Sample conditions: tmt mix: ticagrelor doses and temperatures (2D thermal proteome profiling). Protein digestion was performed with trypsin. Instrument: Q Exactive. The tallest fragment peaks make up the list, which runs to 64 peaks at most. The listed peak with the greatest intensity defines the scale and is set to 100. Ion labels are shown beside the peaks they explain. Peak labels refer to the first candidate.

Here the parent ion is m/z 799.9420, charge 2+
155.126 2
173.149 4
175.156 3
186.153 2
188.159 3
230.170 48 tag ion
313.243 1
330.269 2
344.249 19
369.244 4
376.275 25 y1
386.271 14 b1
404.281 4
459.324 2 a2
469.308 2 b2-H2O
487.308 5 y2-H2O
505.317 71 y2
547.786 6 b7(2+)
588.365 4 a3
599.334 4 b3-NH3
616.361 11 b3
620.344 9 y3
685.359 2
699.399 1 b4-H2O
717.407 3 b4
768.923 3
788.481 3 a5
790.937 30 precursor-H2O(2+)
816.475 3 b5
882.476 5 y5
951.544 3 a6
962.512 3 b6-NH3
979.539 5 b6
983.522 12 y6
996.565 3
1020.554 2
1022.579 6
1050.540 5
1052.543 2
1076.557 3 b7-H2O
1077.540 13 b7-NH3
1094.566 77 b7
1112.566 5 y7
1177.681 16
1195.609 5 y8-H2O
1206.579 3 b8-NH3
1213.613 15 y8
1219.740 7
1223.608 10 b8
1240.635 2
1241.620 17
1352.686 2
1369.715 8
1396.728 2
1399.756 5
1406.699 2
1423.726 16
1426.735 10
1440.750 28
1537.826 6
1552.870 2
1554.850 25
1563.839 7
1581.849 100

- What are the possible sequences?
    (tmt)-RTETVYDEK(tmt) (99%)

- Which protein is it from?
  Uncharacterized leukocidin-like protein 2 (SAV2005, Q931I5), residues 76 to 84.

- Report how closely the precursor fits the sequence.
  The error is -1.4 ppm relative to the theoretical m/z of 799.9431.

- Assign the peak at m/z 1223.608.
  At m/z 1223.608: b8, corresponding to the first 8 residues (RTETVYDE), charge 1+.

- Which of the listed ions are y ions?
  y1, y2, y3, y5, y6, y7 and y8.